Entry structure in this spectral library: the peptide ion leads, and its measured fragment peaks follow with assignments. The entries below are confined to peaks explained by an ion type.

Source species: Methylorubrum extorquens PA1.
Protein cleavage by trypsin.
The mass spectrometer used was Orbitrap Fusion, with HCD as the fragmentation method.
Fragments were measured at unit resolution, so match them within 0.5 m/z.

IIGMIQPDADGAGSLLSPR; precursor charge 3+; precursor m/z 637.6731
```
272.2/13 y2
284.2/14 b3
359.2/29 y3
472.3/32 y4
473.4/8 y4 13C
522.5/8 y11^2
585.3/14 y5
619.4/10 y13-H2O^2
620.7/9 b13^2
628.2/21 y13^2
631.9/100 parent-H2O^3
672.4/7 y6
729.5/35 y7
730.5/8 y7 13C
```
ID confidence: very high

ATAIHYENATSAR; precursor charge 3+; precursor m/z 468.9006
```
110.2/42 imm H
136.1/25 imm Y
145.1/33 a2
173.1/20 b2
175.2/32 y1
248.1/32 b5^2
333.2/27 y3
434.2/58 y4
505.1/25 y5
524.8/100 y9^2
616.9/55 y11^2
667.5/23 y12^2
748.4/46 y7
911.6/49 y8
```
ID confidence: very high